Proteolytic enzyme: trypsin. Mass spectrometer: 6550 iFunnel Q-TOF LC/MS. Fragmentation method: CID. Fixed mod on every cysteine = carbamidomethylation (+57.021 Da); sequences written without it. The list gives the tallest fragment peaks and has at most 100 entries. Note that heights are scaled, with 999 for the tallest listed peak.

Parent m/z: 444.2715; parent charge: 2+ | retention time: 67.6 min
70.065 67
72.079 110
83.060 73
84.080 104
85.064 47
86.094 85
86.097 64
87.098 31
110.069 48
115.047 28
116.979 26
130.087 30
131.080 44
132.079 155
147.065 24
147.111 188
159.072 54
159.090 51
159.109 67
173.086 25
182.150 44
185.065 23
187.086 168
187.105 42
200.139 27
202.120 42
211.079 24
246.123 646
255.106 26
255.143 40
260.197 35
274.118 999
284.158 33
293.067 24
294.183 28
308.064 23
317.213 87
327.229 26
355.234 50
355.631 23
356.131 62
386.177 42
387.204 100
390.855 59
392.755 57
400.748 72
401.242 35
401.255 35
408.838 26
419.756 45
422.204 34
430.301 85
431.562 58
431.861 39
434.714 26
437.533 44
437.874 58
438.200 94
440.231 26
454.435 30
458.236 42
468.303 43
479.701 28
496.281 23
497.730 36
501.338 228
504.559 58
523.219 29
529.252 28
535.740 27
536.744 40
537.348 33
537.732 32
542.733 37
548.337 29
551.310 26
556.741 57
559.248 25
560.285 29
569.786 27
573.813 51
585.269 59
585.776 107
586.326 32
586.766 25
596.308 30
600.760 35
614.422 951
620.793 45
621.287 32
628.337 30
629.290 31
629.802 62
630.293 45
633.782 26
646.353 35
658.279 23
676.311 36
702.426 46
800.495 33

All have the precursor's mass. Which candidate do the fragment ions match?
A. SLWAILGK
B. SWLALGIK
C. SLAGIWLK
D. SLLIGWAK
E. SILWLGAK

The answer is B.

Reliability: very strong
Assignments:
  84.08 immonium K-NH3
  86.10 immonium L/I
  130.09 y1-NH3
  147.11 y1
  159.09 immonium W
  246.12 a2
  260.20 y2
  274.12 b2
  317.21 y3
  355.23 int. LALG
  387.20 b3
  400.75 y7++
  430.30 y4
  440.23 b4-H2O
  458.24 b4
  501.34 y5
  614.42 y6
  628.34 b6
  800.50 y7